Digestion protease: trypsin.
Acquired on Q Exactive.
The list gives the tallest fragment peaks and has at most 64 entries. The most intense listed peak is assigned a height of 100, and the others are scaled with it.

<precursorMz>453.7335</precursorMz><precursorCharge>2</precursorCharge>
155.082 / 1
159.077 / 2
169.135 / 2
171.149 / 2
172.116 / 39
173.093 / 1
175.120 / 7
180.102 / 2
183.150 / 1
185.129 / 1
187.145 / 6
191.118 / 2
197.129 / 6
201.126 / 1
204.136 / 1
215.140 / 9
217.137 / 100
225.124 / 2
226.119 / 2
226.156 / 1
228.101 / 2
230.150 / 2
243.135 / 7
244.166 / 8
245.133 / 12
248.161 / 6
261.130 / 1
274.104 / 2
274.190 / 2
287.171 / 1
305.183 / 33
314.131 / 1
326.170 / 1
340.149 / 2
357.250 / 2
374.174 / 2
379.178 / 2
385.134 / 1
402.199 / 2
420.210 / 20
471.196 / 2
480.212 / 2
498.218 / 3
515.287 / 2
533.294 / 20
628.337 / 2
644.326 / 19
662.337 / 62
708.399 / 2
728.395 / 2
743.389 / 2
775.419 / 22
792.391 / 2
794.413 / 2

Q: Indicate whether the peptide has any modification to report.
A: Negative.

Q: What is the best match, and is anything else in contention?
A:
1) MIEIDGTK (prob. 0.99)

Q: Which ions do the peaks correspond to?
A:
* 159.077 = internal-GT
* 215.140 = internal-IE-CO
* 217.137 = a2+
* 225.124 = internal-IE-H2O
* 230.150 = y2-H2O+
* 243.135 = internal-IE
* 245.133 = b2+
* 248.161 = y2+
* 274.104 = internal-DGT
* 287.171 = y3-H2O+
* 305.183 = y3+
* 374.174 = b3+
* 402.199 = y4-H2O+
* 420.210 = y4+
* 515.287 = y5-H2O+
* 533.294 = y5+
* 644.326 = y6-H2O+
* 662.337 = y6+
* 775.419 = y7+

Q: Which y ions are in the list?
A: y2, y3, y4, y5, y6 and y7.